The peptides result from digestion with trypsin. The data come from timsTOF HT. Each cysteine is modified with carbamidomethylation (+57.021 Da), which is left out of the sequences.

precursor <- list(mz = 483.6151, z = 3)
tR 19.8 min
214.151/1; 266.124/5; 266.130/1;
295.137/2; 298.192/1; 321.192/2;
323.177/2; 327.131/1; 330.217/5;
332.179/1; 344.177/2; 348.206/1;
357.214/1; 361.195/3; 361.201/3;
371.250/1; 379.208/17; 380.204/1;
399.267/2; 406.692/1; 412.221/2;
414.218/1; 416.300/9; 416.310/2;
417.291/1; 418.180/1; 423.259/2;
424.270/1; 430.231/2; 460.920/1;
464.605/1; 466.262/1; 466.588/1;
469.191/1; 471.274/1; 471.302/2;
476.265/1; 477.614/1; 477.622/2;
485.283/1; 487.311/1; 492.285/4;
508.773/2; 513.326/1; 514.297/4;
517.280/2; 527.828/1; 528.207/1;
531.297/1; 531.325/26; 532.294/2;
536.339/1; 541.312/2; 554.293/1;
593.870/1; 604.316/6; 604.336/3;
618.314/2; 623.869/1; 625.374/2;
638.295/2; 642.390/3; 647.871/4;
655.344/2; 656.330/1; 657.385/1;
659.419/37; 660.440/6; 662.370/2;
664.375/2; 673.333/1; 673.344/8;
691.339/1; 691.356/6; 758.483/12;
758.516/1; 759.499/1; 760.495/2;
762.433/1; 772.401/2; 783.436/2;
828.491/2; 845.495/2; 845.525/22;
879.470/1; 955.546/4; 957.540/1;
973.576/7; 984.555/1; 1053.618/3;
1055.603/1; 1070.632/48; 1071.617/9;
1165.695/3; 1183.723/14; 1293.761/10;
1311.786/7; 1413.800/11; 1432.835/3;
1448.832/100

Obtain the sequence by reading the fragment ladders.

The uncharged mass of the precursor at m/z 483.6151 (3+) is 1447.823 Da.

Here is the y series, read from the C-terminus and starting from water plus a proton (19.018):
y 416.300: +397.282 = a gap of unknown composition
y 531.325: +115.025 = D
y 659.419: +128.094 = K
y 758.483: +99.064 = V
y 845.525: +87.042 = S
y 973.576: +128.051 = Q
y 1070.632: +97.056 = P
y 1183.723: +113.091 = L/I
y 1311.786: +128.063 = Q
What remains between the final y ion and the whole peptide (MH+)? 137.04 = H

Start at 1.007 (a proton) and follow the b series from the N-terminus:
b2 266.124: +265.117 = possibly H + Q (order not shown)
b3 379.208: +113.084 = L/I
b4 476.265: +97.057 = P
b5 604.316: +128.051 = Q
b6 691.356: +87.040 = S

Combined: HQLPQSVKD[397.282 Da]. These steps give only the mass of each gap. L is written for L/I.

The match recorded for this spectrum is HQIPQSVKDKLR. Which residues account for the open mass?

KLR accounts for the 397.282 gap (calc. 397.280).
Whole peptide: calculated 1447.826 Da, measured 1447.823.

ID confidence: very high
Assigned peaks: 266.124 = b2, 330.217 = y5++, 357.214 = DKL internal, 361.201 = b3-H2O, 379.208 = b3, 399.267 = y3-NH3, 412.221 = PQSV internal, 416.300 = y3, 423.259 = y7++, 430.231 = SVKD internal, 476.265 = b4, 477.614 = precursor-H2O+++, 514.297 = y4-NH3, 517.280 = b9++, 531.325 = y4, 604.316 = b5, 642.390 = y5-NH3, 647.871 = y11-NH3++, 655.344 = PQSVKD internal, 659.419 = y5, 673.344 = b6-H2O, 691.356 = b6, 758.483 = y6, 772.401 = b7-H2O, 828.491 = y7-NH3, 845.525 = y7, 973.576 = y8, 1053.618 = y9-NH3, 1070.632 = y9, 1165.695 = y10-H2O, 1183.723 = y10, 1293.761 = y11-H2O, 1311.786 = y11, 1448.832 = precursor